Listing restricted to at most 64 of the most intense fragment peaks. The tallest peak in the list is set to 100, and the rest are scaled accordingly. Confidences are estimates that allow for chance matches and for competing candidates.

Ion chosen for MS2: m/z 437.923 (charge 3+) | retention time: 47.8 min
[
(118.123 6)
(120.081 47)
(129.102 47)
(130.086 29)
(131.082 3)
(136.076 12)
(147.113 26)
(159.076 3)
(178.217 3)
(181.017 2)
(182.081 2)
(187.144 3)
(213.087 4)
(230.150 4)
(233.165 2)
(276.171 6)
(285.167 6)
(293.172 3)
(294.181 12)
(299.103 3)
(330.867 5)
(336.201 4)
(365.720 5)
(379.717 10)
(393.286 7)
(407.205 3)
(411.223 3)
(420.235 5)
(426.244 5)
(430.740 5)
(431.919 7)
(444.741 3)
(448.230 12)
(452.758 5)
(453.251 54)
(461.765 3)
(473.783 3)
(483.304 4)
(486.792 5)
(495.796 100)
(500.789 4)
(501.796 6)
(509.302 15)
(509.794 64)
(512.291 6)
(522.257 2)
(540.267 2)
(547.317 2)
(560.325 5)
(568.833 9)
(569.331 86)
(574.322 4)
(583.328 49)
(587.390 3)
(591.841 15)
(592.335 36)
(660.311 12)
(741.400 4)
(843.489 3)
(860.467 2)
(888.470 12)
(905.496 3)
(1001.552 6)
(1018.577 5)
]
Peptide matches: {"GTIRSRSFIFK": "99%"}
Formula: C60H98N18O15
Cleavages seen: 6 of 10
From protein: Dual adapter for phosphotyrosine and 3-phosphotyrosine and 3-phosphoinositide (DAPP1, Q9UN19)
Measured neutral mass: 1310.747 Da
Order not fixed by the main ion series: G1-T2, I3-R6
Peak assignments:
- imm F, 120.081
- y_1-H2O, 129.102
- y_1-NH3, 130.086
- a_2, 131.082
- y_1, 147.113
- b_2, 159.076
- y_2-H2O, 276.171
- y_2, 294.181
- b_6++, 336.201
- b_7++, 379.717
- parent-H2O+++, 431.919
- b_8-NH3++, 444.741
- b_8++, 453.251
- b_9-H2O++, 500.789
- b_9++, 509.794
- y_8-NH3++, 512.291
- y_9-NH3++, 568.833
- b_10-H2O++, 574.322
- b_10++, 583.328
- b_7-NH3, 741.400
- b_8-NH3, 888.470
- b_8, 905.496
- b_9-NH3, 1001.552
- b_9, 1018.577

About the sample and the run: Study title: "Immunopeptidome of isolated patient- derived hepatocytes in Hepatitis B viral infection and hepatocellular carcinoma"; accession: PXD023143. Material from Homo sapiens was analysed. Recorded for this sample: extract: HLA-I bound peptides (immunoprecipitation). Protease digestion: not performed. Peptides were fragmented with HCD and the spectra were recorded on Orbitrap Fusion Lumos.